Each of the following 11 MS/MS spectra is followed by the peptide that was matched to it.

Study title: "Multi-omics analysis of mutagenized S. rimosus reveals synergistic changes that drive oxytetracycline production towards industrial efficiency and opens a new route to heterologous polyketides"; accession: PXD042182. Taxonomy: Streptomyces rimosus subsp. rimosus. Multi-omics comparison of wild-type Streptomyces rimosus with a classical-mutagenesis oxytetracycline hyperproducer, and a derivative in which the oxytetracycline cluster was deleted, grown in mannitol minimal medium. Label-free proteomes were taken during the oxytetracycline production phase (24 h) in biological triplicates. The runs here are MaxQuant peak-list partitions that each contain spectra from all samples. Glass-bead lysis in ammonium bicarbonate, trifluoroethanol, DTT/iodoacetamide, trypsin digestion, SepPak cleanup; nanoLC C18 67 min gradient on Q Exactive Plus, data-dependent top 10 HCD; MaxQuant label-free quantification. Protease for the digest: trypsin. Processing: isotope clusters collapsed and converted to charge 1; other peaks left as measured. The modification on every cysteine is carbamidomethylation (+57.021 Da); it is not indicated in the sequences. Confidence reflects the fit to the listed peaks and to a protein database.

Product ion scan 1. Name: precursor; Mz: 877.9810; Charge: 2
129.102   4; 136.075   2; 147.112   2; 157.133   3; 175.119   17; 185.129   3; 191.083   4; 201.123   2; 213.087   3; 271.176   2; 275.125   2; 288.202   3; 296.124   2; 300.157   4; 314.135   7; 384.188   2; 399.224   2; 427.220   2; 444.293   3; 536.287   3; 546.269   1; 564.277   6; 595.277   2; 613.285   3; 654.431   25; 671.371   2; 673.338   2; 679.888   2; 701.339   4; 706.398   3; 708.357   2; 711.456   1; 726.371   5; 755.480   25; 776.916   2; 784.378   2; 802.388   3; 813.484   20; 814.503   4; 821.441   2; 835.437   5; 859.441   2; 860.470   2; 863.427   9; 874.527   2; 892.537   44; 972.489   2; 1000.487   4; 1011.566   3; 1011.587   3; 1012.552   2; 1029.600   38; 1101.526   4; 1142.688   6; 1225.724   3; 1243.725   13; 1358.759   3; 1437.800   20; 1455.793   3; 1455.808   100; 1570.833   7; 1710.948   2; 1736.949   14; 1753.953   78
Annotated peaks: 175.119 (y1), 288.202 (y2), 444.293 (y4), 654.431 (y6), 755.480 (y7), 892.537 (y8), 1029.600 (y9), 1142.688 (y10), 1243.725 (y11), 1358.759 (y12), 679.888 (y12++), 1455.808 (y13), 1570.833 (y14), 821.441 (y15++), 185.129 (b2), 300.157 (b3), 613.285 (b6), 726.371 (b7), 863.427 (b8), 1000.487 (b9), 1101.526 (b10), 271.176 (y2-NH3), 874.527 (y8-H2O), 1011.587 (y9-H2O), 1225.724 (y11-H2O), 671.371 (y12-NH3++), 1437.800 (y13-H2O), 776.916 (y14-H2O++), 595.277 (b6-H2O), 708.357 (b7-H2O), 157.133 (a2), 835.437 (a8), 972.489 (a9), 213.087 (internal DP), 275.125 (internal HH), 296.124 (internal PDT-H2O), 314.135 (internal PDT), 427.220 (internal PDTL), 564.277 (internal PDTLH), 701.339 (internal PDTLHH)
Leading candidate: LADPDTLHHTPIGVLR, probability 99%
Matched intensity: 71%; Source protein: 2-oxoglutarate oxidoreductase subunit KorB (korB, A0ABY3Z4E1); Observed mass: 1753.947 Da

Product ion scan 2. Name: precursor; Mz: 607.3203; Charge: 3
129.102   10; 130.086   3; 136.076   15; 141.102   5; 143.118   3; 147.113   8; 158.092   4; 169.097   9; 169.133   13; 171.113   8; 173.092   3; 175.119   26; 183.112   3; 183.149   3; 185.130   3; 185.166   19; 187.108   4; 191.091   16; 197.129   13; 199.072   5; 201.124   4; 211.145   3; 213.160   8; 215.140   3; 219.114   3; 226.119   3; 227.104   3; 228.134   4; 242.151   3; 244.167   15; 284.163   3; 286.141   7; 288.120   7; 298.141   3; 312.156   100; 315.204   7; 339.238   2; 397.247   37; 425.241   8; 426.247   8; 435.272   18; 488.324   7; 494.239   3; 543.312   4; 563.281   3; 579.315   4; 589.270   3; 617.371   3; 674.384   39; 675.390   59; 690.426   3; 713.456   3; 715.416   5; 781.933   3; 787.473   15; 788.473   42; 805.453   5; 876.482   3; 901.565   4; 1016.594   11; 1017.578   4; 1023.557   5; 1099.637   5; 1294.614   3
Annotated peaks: 147.113 (y1), 244.167 (y2), 315.204 (y3), 690.426 (y6), 805.453 (y7), 876.482 (y8), 1023.557 (y9), 213.160 (b2), 129.102 (y1-H2O), 130.086 (y1-NH3), 397.247 (y4-NH3), 185.166 (a2), 136.076 (imm(Y))
Leading candidate: VLTADAPEFADYLVAPK, probability 99%
Matched intensity: 21%; Source protein: Acryloyl-CoA reductase electron transfer subunit beta (acrA, A0ABY3ZAH2); Observed mass: 1818.939 Da

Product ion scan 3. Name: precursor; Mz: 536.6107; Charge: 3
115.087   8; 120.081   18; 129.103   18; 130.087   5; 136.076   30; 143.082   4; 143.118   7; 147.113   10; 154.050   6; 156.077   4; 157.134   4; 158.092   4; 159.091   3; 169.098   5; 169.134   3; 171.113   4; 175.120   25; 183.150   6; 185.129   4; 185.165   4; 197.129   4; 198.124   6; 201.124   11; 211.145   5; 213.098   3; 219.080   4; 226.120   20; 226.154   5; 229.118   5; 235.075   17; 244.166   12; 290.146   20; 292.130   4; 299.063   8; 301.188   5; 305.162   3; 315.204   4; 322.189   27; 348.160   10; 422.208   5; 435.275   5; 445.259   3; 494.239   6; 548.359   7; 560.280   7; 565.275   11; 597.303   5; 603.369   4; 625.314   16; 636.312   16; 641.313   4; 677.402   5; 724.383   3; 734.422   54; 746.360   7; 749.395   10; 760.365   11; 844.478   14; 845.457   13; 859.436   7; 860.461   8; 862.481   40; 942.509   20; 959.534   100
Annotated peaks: 175.120 (y1), 322.189 (y2), 494.239 (y4), 565.275 (y5), 636.312 (y6), 749.395 (y7), 597.303 (b7), 760.365 (b8), 859.436 (b9), 158.092 (y1-NH3), 305.162 (y2-NH3), 226.120 (b5-H2O++), 290.146 (b7-H2O++), 292.130 (internal AGY), 120.081 (imm(F)), 136.076 (imm(Y))
Leading candidate: DAKPGAGYVLAAGDFR, probability 99%
Matched intensity: 30%; Source protein: LPXTG cell wall anchor domain-containing protein (SRIMR7_02235, A0ABY3YSS5); Observed mass: 1606.810 Da

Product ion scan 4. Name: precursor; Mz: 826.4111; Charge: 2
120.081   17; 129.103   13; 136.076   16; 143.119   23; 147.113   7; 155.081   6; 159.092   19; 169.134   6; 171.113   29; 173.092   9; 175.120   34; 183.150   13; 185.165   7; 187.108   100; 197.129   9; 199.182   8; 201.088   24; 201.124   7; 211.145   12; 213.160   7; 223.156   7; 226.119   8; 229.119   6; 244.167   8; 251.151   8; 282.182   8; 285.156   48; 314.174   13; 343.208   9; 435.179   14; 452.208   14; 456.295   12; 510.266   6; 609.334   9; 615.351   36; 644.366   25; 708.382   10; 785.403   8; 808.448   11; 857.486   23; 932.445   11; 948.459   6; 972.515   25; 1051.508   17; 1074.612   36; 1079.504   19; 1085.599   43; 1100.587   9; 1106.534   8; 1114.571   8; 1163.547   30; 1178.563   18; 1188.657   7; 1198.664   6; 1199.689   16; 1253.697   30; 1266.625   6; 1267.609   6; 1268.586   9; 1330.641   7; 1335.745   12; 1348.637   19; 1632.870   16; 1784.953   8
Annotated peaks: 187.108 (y2), 171.113 (b2), 285.156 (b3), 785.403 (b7), 932.445 (b8), 1079.504 (b9), 1178.563 (b10), 1114.571 (b10-CH4SO), 1348.637 (b12-H2O), 143.119 (a2), 1051.508 (a9), 120.081 (imm(F)), 136.076 (imm(Y))
Leading candidate: AVNSYLHM(+15.99)FVSTVPA, probability 99%
Matched intensity: 33%; Source protein: Multifunctional cyclase-dehydratase-3-O-methyl transferase TcmN (tcmN1, A0ABY3YTA2); Observed mass: 1650.808 Da

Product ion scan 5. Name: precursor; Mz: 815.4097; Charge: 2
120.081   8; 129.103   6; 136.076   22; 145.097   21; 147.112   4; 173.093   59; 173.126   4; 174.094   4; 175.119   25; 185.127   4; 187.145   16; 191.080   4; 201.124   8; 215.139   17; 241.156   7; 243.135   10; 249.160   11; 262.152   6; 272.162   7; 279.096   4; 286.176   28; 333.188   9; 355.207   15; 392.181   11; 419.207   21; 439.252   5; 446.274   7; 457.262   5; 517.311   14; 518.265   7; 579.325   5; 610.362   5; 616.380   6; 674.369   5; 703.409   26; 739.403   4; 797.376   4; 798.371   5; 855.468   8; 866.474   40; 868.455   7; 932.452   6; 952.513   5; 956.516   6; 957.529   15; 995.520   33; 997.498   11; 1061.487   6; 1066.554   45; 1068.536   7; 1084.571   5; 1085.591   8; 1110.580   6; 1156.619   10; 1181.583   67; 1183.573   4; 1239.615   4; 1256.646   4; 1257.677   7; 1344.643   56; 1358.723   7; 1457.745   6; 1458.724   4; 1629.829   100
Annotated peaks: 175.119 (y1), 262.152 (y2), 333.188 (y3), 446.274 (y4), 517.311 (y5), 616.380 (y6), 703.409 (y7), 866.474 (y8), 995.520 (y9), 1066.554 (y10), 1181.583 (y11), 1344.643 (y12), 173.093 (b2), 286.176 (b3), 145.097 (a2), 185.127 (internal AL), 272.162 (internal LAS), 279.096 (internal YD), 392.181 (internal LYD), 136.076 (imm(Y)), 174.094 (b2 M+1)
Leading candidate: TALYDAEYSVALASR, probability 99%
Matched intensity: 55%; Source protein: Diaminopimelate decarboxylase (lysA1, A0ABY3Z065); Observed mass: 1628.805 Da

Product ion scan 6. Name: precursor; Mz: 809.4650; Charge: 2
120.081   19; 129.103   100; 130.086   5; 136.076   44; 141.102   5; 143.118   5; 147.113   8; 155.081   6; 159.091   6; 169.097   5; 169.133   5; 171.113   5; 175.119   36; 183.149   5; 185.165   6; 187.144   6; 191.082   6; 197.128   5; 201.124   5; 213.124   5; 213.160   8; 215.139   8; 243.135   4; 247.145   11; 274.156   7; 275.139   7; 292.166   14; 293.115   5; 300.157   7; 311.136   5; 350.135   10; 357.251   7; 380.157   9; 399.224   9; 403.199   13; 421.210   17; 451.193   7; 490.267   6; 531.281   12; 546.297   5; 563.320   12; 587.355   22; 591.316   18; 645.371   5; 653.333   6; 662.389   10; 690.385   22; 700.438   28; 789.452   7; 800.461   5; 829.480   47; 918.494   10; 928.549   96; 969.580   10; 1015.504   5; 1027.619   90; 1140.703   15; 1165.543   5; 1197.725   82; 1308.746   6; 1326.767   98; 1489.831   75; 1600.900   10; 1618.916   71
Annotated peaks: 175.119 (y1), 587.355 (y5), 700.438 (y6), 829.480 (y7), 928.549 (y8), 1027.619 (y9), 1140.703 (y10), 1197.725 (y11), 1326.767 (y12), 1489.831 (y13), 292.166 (b2), 421.210 (b3), 591.316 (b5), 690.385 (b6), 789.452 (b7), 918.494 (b8), 1308.746 (y12-H2O), 274.156 (b2-H2O), 275.139 (b2-NH3), 403.199 (b3-H2O), 563.320 (a5), 662.389 (a6), 800.461 (p-H2O++), 143.118 (internal GL-CO), 171.113 (internal GL), 185.165 (internal LV-CO), 213.160 (internal LV), 215.139 (internal EI-CO), 243.135 (internal EI), 293.115 (internal YE), 300.157 (internal EGL), 350.135 (internal YEG), 399.224 (internal EGLV), 136.076 (imm(Y))
Leading candidate: KYEGLVVEIGLLER, probability 99%
Matched intensity: 70%; Source protein: DUF349 domain-containing protein (SRIMR7_34255, A0ABY3ZBG8); Observed mass: 1616.915 Da

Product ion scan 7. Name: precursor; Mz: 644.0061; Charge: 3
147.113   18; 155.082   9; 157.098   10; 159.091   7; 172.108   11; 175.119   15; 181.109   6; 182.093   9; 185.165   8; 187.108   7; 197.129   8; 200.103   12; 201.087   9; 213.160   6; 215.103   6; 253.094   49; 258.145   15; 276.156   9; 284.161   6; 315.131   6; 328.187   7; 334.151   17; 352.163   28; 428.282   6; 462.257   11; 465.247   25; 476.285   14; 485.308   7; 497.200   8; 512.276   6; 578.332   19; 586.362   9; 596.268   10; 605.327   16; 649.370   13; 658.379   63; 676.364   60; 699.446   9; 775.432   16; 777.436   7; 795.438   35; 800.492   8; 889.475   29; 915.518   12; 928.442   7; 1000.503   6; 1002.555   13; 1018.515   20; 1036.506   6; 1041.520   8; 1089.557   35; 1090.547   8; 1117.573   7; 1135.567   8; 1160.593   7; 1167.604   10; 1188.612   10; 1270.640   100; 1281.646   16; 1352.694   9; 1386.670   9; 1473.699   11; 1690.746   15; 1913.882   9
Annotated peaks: 147.113 (y1), 276.156 (y2), 462.257 (y4), 658.379 (y6), 795.438 (y7), 1167.604 (y11), 1281.646 (y12), 1352.694 (y13), 253.094 (b2), 352.163 (b3), 465.247 (b4), 578.332 (b5), 649.370 (b6), 1036.506 (b10), 1135.567 (b11), 258.145 (y2-H2O), 334.151 (b3-H2O), 1117.573 (b11-H2O), 284.161 (internal PVS), 328.187 (internal DVI), 512.276 (internal PVSVE)
Leading candidate: HDVILANGDTVHPVSVEK, probability 99%
Matched intensity: 39%; Source protein: Bifunctional IPC transferase and DIPP synthase (spsI2, A0ABY3YVY7); Observed mass: 1928.996 Da

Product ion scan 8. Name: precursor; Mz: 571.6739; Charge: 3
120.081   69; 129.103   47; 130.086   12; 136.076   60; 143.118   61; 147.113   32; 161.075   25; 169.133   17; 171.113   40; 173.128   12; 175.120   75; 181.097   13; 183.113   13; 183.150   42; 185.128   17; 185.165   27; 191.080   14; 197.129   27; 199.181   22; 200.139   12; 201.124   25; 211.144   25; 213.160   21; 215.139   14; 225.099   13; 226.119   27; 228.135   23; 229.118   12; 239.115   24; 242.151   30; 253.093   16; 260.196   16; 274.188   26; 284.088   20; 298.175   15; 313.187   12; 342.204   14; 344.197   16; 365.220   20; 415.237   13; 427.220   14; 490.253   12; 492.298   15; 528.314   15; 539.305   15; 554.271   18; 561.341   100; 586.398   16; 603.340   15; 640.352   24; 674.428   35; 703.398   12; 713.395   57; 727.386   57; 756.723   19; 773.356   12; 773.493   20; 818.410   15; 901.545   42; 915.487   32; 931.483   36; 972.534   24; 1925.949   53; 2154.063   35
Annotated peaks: 147.113 (y1), 365.220 (y3), 183.113 (y3++), 561.341 (y5), 674.428 (y6), 773.493 (y7), 901.545 (y9), 528.314 (b5), 713.395 (b8), 129.103 (y1-H2O), 130.086 (y1-NH3), 200.139 (y2-H2O), 201.124 (y2-NH3), 492.298 (y10-NH3++), 228.135 (internal VAG), 344.197 (internal PVF), 415.237 (internal PVFA), 120.081 (imm(F))
Leading candidate: KQATVAGGVGAVLPVFAK, probability 90%
Matched intensity: 33%; Source protein: (S)-3-amino-2-methylpropionate transaminase (gabT, A0ABY3YZA6); Observed mass: 1712.000 Da

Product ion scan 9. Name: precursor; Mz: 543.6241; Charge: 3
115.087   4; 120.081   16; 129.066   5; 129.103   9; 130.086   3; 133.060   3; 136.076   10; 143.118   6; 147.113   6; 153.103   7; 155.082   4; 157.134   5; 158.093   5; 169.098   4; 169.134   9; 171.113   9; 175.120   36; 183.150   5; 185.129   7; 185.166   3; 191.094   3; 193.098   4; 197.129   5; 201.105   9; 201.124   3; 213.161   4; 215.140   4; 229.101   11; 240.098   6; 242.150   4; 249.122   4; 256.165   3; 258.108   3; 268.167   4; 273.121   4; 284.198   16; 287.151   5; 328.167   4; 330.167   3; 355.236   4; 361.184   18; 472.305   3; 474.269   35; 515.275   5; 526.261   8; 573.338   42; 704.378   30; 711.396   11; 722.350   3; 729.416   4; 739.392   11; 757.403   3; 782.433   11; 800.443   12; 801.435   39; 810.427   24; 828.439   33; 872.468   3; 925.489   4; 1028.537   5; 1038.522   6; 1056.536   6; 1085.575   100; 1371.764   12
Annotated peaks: 175.120 (y1), 361.184 (y3), 474.269 (y4), 573.338 (y5), 704.378 (y6), 801.435 (y7), 872.468 (y8), 1371.764 (y12), 258.108 (b2), 757.403 (b6), 828.439 (b7), 925.489 (b8), 1056.536 (b9), 158.093 (y1-NH3), 273.121 (y2-NH3), 240.098 (b2-H2O), 739.392 (b6-H2O), 810.427 (b7-H2O), 1038.522 (b9-H2O), 800.443 (a7), 1028.537 (a9), 143.118 (internal VA-CO), 157.134 (internal LA-CO), 169.098 (internal AP), 169.134 (internal PV-CO), 171.113 (internal VA), 185.129 (internal LA), 185.166 (internal VL-CO), 197.129 (internal PV), 201.105 (internal PM-CO), 213.161 (internal VL), 229.101 (internal PM), 268.167 (internal PVA), 284.198 (internal VLA), 120.081 (imm(F))
Leading candidate: EQFRPVAPMVLADR, probability 99%
Matched intensity: 65%; Source protein: Decarbamoylnovobiocin carbamoyltransferase (novN, A0ABY3YVV6); Observed mass: 1627.850 Da

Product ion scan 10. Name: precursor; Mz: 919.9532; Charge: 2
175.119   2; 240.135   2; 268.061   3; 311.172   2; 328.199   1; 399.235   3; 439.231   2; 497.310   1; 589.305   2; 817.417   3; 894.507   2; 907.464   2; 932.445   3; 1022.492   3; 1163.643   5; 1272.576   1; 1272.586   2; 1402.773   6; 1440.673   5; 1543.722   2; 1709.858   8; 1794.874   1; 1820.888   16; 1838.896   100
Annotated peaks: 175.119 (y1), 589.305 (y5), 817.417 (y7), 932.445 (y8), 1272.586 (y12), 1440.673 (y14), 1709.858 (y16), 399.235 (b3), 907.464 (b9), 1022.492 (b10), 1838.896 (p)
Leading candidate: ELRPAPGADDVENATQR, probability 90%
Matched intensity: 75%; Source protein: Diguanylate cyclase (SRIMR7_08165, A0ABY3YXL6); Observed mass: 1837.892 Da

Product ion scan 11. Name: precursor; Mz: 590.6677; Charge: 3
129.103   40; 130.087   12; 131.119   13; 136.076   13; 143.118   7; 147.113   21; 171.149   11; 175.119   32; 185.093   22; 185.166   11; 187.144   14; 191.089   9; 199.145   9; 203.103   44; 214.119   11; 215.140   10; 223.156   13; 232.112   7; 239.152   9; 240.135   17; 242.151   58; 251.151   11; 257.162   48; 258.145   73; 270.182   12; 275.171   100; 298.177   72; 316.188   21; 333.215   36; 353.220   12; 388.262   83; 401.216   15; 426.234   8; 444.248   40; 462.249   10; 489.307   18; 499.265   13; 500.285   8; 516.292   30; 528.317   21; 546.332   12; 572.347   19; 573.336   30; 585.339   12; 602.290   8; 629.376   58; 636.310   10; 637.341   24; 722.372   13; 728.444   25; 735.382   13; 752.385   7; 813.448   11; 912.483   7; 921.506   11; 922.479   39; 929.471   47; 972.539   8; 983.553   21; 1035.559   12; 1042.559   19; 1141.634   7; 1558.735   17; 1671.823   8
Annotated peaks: 175.119 (y1), 516.292 (y5), 629.376 (y6), 728.444 (y7), 585.339 (b5), 929.471 (b8), 1042.559 (b9), 1141.634 (b10), 499.265 (y5-NH3)
Leading candidate: KLSQQTQDLVLQGVGR, probability 90%
Matched intensity: 17%; Source protein: Heparin-binding hemagglutinin (SRIMR7_16765, A0ABY3Z1H7); Observed mass: 1768.981 Da